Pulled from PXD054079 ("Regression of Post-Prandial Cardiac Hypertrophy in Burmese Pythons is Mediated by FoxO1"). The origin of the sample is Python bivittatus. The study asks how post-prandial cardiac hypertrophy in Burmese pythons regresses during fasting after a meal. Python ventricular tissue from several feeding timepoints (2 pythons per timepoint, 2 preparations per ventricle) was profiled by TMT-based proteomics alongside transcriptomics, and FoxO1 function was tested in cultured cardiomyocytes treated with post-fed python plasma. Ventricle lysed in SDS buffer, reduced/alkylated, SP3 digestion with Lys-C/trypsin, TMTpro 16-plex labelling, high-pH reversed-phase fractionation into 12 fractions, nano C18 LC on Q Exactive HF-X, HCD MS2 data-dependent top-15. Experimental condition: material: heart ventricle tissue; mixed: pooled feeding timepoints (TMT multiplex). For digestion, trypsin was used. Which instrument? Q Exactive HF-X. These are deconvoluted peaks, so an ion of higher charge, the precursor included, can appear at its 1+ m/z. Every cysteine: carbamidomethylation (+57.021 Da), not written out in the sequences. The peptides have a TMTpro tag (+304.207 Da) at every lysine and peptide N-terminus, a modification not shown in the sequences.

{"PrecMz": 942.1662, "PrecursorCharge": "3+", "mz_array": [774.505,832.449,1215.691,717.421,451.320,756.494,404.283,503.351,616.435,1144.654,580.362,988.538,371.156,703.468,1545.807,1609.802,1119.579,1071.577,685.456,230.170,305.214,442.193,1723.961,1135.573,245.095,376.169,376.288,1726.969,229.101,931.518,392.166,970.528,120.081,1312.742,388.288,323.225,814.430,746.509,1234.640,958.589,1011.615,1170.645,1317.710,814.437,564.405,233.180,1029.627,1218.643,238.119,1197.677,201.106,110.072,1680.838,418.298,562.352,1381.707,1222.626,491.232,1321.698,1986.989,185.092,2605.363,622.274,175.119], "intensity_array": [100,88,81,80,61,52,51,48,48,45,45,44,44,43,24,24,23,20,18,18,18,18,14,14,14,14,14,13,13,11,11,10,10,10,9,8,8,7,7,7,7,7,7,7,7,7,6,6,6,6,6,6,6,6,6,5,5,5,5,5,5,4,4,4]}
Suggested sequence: VVISAPSADAPMFVM(+15.99)GVN(+0.98)HEK [moderate] or VVISAPSADAPM(+15.99)FVMGVN(+0.98)HEK [very low]
Protein: Glyceraldehyde-3-phosphate dehydrogenase (GAPDH, A0A9F2QX93)
Species: Python bivittatus
Measured neutral mass: 2823.477 Da
What each peak is for the first candidate: 110.072 is imm(H), 120.081 is imm(F), 185.092 is PS internal, 201.106 is PM-CO internal, 229.101 is PM internal, 305.214 is tag ion, 371.156 is PSAD internal, 376.169 is PMF internal, 376.288 is a1, 404.283 is b1, 442.193 is PSADA internal, 451.320 is y1, 503.351 is b2, 562.352 is y2-H2O, 580.362 is y2, 616.435 is b3, 622.274 is PMFVM(+15.99) internal, 685.456 is b4-H2O, 703.468 is b4, 717.421 is y3, 746.509 is a5, 756.494 is b5-H2O, 774.505 is b5, 814.437 is y4-H2O, 832.449 is y4, 931.518 is y5, 958.589 is b7, 970.528 is y6-H2O, 988.538 is y6, 1011.615 is b8-H2O, 1029.627 is b8, 1071.577 is y7-CH4SO, 1135.573 is y7, 1144.654 is b9, 1170.645 is y8-CH4SO, 1197.677 is b10-H2O, 1215.691 is b10, 1234.640 is y8, 1312.742 is b11, 1317.710 is y9-CH4SO, 1381.707 is y9, 1545.807 is y11-CH4SO, 1609.802 is y11, 1680.838 is y12, 1986.989 is y16-CH4SO